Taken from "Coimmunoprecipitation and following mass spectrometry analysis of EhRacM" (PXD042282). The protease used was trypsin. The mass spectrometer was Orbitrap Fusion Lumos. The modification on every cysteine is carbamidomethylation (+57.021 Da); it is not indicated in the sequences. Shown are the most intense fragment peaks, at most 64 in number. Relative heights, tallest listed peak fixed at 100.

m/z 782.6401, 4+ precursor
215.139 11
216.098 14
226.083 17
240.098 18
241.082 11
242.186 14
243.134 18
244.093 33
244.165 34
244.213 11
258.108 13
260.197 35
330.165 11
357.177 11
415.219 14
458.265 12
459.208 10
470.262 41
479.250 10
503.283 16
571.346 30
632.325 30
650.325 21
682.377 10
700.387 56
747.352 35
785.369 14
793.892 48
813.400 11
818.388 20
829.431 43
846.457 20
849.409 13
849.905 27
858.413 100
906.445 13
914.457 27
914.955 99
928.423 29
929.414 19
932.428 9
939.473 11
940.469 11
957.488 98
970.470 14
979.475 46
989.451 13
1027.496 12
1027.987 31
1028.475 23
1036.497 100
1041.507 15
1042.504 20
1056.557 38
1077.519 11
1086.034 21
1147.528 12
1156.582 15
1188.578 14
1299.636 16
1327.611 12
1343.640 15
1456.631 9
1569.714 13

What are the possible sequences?
KISELEEQVNELESRPVGTGNADENEIK
Posterior probability: 99%

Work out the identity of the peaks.
215.14,int EL-CO
216.10,int GTG
226.08,int NE-H2O
240.10,int EQ-H2O
242.19,b2
243.13,int EL
244.09,int NE
258.11,int EQ
260.20,y2
330.17,int ISE
357.18,int EQV
415.22,b7^2
458.27,b4
459.21,int SELE
479.25,b8^2
503.28,y4
571.35,b5
632.33,y5
650.33,b11^2
682.38,b6-H2O
700.39,b6
747.35,y6
793.89,y15^2
818.39,y7
829.43,b7
849.41,y16-H2O^2
849.91,y16-NH3^2
858.41,y16^2
906.45,y17-NH3^2
914.96,y17^2
932.43,y8
939.47,b8-H2O
940.47,b8-NH3
957.49,b8
970.47,y18-H2O^2
979.48,y18^2
989.45,y9
1027.50,y19-H2O^2
1027.99,y19-NH3^2
1036.50,y19^2
1056.56,b9
1077.52,y20-NH3^2
1086.03,y20^2
1147.53,y11
1299.64,b11
1343.64,y13
Looks chimeric with: ISGKPASSGEIEFIDDEVPEPK, charge 3, m/z 782.06; its peaks: y2 244.17, y4 470.26, y7 813.40, b10 914.46, y8 928.42, y9 1041.51, b12 1156.58, y10 1188.58